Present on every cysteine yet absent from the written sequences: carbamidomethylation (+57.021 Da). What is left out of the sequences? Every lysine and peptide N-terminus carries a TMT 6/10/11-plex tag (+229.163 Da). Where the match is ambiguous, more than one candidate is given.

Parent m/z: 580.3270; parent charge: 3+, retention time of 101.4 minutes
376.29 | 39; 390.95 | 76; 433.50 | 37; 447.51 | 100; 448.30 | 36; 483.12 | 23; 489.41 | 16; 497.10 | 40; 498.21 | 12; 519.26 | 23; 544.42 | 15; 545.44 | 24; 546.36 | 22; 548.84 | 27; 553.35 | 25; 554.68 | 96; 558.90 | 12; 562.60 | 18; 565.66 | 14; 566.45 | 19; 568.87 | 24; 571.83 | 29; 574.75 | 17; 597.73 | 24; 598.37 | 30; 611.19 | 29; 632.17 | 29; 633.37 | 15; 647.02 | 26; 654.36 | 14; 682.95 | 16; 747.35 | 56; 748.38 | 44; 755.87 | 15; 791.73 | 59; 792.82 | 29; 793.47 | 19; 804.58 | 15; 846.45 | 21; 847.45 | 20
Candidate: VSHLNLVDLAGSER (secure)
Molecular formula: C72[13C]4H128N21[15N]O24
Calculated monoisotopic mass: 1737.9576 Da
Intensity explained: 41%
Backbone bonds with an ion: 6 of 13
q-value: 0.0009
Organism: Homo sapiens
Neutral mass: 1737.959 Da
Residues whose order the peaks leave open: V1-H3, L4-N5, A10-R14
Identified fragments:
  390.95 b(5)^2
  447.51 b(6)^2
  497.10 b(7)^2
  519.26 y(5)
  545.44 b(8)-H2O^2
  553.35 b(3)
  554.68 b(8)^2
  611.19 b(9)^2
  747.35 y(7)
  846.45 y(8)

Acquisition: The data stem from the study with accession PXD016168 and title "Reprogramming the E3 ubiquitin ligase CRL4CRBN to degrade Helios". Source species: Homo sapiens. Sample conditions: run type: fraction series; strain: Jurkat; material: cells; health: T-cell acute lymphoblastic leukemia cell line; time: 4 hours; tmt channels: vehicle (DMSO) x3, ALV1 1 µM, ALV2 1 µM; fraction: 7. Protease used: trypsin. Mass spectrometer Orbitrap Fusion Lumos, fragmentation CID. The fragment scans are low resolution (about ±0.5 m/z).